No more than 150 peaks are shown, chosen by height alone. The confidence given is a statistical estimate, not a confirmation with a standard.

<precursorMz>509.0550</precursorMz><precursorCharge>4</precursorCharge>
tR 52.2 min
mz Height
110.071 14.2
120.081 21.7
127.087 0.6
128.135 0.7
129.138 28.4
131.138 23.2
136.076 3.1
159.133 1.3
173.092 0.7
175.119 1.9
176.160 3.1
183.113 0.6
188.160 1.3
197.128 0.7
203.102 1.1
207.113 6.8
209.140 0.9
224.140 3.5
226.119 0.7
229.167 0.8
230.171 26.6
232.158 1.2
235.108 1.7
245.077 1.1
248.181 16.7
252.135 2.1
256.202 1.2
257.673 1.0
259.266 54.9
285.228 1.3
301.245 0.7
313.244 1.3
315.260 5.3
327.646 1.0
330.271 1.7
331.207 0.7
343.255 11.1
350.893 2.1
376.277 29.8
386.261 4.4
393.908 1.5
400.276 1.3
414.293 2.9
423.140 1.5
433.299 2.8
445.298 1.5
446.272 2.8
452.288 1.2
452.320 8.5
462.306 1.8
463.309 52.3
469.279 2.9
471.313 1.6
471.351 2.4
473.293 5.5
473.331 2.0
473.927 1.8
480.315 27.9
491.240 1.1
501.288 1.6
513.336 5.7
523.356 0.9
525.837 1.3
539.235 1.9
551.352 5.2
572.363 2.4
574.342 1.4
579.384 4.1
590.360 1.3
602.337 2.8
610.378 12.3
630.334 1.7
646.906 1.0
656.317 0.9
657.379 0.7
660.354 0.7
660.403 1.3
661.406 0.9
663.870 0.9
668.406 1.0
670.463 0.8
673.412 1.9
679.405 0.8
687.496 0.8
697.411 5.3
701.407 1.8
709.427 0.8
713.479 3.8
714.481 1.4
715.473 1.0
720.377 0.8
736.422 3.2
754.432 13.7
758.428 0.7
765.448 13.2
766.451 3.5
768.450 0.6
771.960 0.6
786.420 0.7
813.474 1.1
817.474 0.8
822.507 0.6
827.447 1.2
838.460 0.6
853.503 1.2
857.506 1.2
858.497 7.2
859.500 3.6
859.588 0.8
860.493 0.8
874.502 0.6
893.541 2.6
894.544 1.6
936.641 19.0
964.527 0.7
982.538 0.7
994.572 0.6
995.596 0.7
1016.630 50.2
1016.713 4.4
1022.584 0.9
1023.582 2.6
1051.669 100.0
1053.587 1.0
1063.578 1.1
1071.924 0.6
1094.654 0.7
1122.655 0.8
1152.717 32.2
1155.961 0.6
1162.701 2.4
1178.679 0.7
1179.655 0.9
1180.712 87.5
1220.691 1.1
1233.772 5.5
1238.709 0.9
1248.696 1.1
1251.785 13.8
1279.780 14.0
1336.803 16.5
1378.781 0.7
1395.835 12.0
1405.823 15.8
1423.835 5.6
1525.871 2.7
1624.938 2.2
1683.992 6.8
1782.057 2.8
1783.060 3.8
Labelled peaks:
y1 376.277
y2 463.309
y2^2 232.158
y3 610.378
y4 697.411
y5 754.432
y6 853.503
y7 982.538
b1 343.255
b2 480.315
b3 579.384
b4 936.641
b5 1051.669
b6 1180.712
b7 1279.780
b8 1336.803
b8^3 446.272
b9 1423.835
y2-18 445.298
y4-18 679.405
y5-18 736.422
y7-18 964.527
y10-18^2 768.450
b2-18 462.306
b6-18 1162.701
b9-18 1405.823
a1 315.260
a2 452.320
a6 1152.717
a7 1251.785
a9 1395.835
int SF-28 207.113
int SF 235.108
int DE 245.077
int K(+229.16)D 473.293
int VK(+229.16)D 572.363
int K(+229.16)DE 602.337
int VK(+229.16)DE 701.407
Imm-H 110.071
Imm-F 120.081
intact tag 230.171
reporter 128.135
reporter 129.138
reporter 131.138
Suggested sequence: (+229.16)-IHVK(+229.16)DEVGSFSK(+229.16) (confidence 99%)
Modifications: a TMT 6/10/11-plex tag on the N-terminus, a TMT 6/10/11-plex tag on K4 and a TMT 6/10/11-plex tag on K12
Theoretical neutral mass: 2032.1926 Da
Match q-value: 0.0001
Source protein: Homoserine dehydrogenase (hom, P19582)
Protein positions: 353-364
Observed mass: 2032.191 Da
Order not fixed by the main ion series: none

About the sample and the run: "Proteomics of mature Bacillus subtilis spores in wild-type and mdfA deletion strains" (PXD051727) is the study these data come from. Taxonomy: Bacillus subtilis PY79. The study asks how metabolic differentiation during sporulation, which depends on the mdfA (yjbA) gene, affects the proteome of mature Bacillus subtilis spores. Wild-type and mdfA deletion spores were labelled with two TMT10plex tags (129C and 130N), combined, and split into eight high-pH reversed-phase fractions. The sample: strain: PY79; material: mature spores; extract: high pH reversed-phase peptide fraction; fraction: 6. Digestion: trypsin. Spectra from Orbitrap Fusion.